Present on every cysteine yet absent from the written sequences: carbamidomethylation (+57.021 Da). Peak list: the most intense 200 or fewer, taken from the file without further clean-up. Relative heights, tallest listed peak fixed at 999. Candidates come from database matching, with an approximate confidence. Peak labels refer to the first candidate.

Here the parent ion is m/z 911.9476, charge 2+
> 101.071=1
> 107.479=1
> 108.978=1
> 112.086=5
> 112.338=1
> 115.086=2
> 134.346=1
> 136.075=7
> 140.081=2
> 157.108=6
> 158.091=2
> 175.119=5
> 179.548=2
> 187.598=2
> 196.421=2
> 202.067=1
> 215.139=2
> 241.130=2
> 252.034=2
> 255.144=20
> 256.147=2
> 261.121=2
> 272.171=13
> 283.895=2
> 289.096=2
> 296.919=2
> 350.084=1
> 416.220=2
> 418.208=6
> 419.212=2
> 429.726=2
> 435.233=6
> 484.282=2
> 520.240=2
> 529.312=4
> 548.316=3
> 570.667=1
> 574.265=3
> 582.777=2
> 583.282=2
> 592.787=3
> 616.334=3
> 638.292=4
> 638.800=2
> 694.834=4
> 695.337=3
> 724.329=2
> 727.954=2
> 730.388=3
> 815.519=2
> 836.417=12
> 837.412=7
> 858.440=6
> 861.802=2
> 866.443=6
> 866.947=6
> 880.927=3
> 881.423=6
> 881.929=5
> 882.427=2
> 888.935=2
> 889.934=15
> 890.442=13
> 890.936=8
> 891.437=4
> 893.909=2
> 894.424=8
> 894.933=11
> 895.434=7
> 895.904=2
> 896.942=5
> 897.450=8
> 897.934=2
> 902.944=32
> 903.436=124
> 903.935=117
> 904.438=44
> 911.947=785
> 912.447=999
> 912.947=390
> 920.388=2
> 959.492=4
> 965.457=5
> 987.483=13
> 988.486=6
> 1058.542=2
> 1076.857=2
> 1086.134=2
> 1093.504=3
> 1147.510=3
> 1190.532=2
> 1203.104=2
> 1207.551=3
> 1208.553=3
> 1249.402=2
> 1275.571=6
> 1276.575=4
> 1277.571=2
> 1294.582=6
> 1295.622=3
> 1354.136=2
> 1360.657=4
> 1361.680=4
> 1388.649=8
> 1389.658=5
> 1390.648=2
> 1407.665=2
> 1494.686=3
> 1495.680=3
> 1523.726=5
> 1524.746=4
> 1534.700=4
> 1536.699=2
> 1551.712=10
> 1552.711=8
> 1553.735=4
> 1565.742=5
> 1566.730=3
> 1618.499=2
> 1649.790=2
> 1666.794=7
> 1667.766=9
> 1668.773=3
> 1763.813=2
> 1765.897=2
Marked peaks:
101.071  immonium Q
112.086  immonium R-NH3
136.075  immonium Y
157.108  y1-H2O
158.091  y1-NH3
175.119  y1
241.130  b2-NH3
255.144  y2-NH3
256.147  y2-NH3 iso1
261.121  int. YP
272.171  y2
289.096  int. CQ
416.220  b4
418.208  y3-NH3
419.212  y3-NH3 iso1
429.726  b8++
435.233  y3
529.312  b5
548.316  y4
574.265  b10++
616.334  b6
638.292  b11++
694.834  b12++
695.337  b12++ iso1
730.388  b7
836.417  y6
858.440  b8
902.944  precursor-H2O++
903.436  precursor-NH3++
903.935  precursor-NH3++ iso1
904.438  precursor-NH3++ iso2
911.947  precursor++
912.447  precursor++ iso1
912.947  precursor++ iso2
959.492  a9
965.457  y7
987.483  b9
988.486  b9 iso1
1093.504  y8
1147.510  b10
1190.532  y9-NH3
1207.551  y9
1208.553  y9 iso1
1275.571  b11
1276.575  b11 iso1
1277.571  b11 iso2
1294.582  y10
1360.657  a12
1388.649  b12
1389.658  b12 iso1
1407.665  y11
1494.686  y12
1495.680  y12 iso1
1523.726  a13
1534.700  b13-NH3
1551.712  b13
1552.711  b13 iso1
1565.742  y13
1649.790  y14-NH3
1666.794  y14
Best candidate: RTASLSNQECQLYPR (0.99)
Molecular formula: C75H123N25O26S; Calculated monoisotopic mass: 1821.8792 Da; Matched intensity: 93%; Bond coverage: 14 of 14; Residues the ladder does not order: none

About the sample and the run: Recorded for this sample: run type: standard. Method used for fragmentation: HCD. These are synthetic peptides, not a digest.